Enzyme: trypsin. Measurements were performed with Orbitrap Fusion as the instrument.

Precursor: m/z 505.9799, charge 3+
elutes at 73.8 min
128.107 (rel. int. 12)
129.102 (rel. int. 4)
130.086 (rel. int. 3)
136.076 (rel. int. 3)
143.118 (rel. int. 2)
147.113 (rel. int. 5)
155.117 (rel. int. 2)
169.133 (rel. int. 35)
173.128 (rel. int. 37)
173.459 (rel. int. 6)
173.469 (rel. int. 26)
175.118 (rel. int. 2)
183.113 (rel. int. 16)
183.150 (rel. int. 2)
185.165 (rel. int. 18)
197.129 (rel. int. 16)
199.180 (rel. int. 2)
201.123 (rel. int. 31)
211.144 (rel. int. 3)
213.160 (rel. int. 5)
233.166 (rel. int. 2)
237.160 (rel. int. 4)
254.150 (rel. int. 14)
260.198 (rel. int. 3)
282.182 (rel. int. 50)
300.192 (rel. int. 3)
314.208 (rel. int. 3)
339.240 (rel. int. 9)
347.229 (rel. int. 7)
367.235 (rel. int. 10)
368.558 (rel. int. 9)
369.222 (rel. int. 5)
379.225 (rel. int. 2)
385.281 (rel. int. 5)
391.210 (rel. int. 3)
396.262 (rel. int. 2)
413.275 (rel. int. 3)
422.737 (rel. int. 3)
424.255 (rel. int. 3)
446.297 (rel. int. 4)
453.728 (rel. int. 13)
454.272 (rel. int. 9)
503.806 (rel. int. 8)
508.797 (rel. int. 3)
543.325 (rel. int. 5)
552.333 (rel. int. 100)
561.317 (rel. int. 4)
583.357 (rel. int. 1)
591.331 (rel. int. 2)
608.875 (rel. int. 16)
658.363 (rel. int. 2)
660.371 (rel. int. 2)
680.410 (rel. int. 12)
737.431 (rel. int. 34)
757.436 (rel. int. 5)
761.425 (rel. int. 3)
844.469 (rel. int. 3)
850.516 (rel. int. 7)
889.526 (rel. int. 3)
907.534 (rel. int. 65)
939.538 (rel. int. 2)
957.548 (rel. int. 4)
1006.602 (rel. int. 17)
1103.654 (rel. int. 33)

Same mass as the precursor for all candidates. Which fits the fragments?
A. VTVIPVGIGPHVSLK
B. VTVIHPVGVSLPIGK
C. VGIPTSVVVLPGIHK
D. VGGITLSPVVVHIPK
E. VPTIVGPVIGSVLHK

A, i.e. VTVIPVGIGPHVSLK.

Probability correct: 99%
Fragment annotation: y_1 at 147.113, y_2 at 260.198, y_3 at 347.229, y_4 at 446.297, y_5 at 583.357, y_6 at 680.410, y_7 at 737.431, y_7²⁺ at 369.222, y_8 at 850.516, y_9 at 907.534, y_9²⁺ at 454.272, y_10 at 1006.602, y_10²⁺ at 503.806, y_11 at 1103.654, y_11²⁺ at 552.333, y_12²⁺ at 608.875, b_2 at 201.123, b_3 at 300.192, b_4 at 413.275, y_1-H2O at 129.102, y_1-NH3 at 130.086, y_9-H2O at 889.526, y_11-H2O²⁺ at 543.325, b_2-H2O at 183.113, b_3-H2O at 282.182, a_2 at 173.128, a_4 at 385.281, internal-PV-CO at 169.133, internal-IP-CO at 183.150, internal-VI-CO at 185.165, internal-PV at 197.129, internal-IP at 211.144, internal-VI at 213.160, internal-PVG at 254.150, internal-TVI at 314.208, internal-IPVG at 367.235, internal-GPHV at 391.210, internal-PVGIG at 424.255